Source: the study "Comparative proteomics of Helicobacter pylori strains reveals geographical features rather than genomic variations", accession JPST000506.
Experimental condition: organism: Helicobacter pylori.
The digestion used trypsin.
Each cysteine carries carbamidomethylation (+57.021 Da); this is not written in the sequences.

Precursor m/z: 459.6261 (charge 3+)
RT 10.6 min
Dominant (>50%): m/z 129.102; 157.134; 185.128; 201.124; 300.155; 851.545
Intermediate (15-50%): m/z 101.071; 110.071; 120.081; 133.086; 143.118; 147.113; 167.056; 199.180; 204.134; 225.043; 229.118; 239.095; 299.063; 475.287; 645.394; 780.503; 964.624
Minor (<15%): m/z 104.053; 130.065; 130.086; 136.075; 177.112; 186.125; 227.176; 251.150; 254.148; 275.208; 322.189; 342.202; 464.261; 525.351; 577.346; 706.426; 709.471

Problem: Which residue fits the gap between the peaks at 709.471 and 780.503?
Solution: The spacing of 71.032 matches alanine (A), whose residue mass is 71.037.

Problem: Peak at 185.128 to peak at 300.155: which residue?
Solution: Here the gap is 115.027, a match for aspartate (D) with its residue mass of 115.027.

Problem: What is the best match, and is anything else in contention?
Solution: IADLIAAALHLKK
Estimated confidence: secure

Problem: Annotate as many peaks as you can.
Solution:
| m/z | ion |
|---|---|
| 157.134 | a(2) |
| 851.545 | y(8) |
| 300.155 | b(3) |
| 185.128 | b(2) |
| 201.124 | internal-DL-CO |
| 129.102 | y(1)-H2O |
| 780.503 | y(7) |
| 229.118 | internal-DL |
| 199.180 | internal-LI-CO |
| 147.113 | y(1) |
| 964.624 | y(9) |
| 110.071 | imm H |
| 130.086 | y(1)-NH3 |
| 342.202 | internal-DLI |
| 709.471 | y(6) |
| 251.150 | internal-LH |
| 525.351 | y(4) |
| 227.176 | internal-LI |
| 275.208 | y(2) |
| 322.189 | internal-ALH |

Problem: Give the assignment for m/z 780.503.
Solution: Identity of m/z 780.503: y(7) - the last 7 residues (AALHLKK), charge 1+.